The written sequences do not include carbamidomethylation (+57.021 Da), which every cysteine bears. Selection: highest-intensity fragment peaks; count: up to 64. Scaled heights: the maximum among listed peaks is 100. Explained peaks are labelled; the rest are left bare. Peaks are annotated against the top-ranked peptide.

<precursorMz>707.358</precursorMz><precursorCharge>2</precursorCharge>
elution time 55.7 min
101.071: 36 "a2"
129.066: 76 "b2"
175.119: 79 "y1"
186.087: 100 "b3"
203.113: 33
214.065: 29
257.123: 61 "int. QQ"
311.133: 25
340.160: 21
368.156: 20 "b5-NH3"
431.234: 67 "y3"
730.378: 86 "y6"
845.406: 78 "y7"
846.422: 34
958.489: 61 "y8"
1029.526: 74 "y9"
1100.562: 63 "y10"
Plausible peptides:
#1 GAGQAALDALDQQR (prob. 99%)
Modified residues: none
Chemical formula: C57H96N20O22
Monoisotopic mass: 1412.7008 Da
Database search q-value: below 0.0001

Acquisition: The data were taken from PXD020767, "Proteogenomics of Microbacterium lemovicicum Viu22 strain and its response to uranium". organism=Microbacterium sp. LEw-1055. Experimental condition: strain: Viu22. The peptides result from digestion with trypsin. Mass spectrometer used: Q Exactive HF.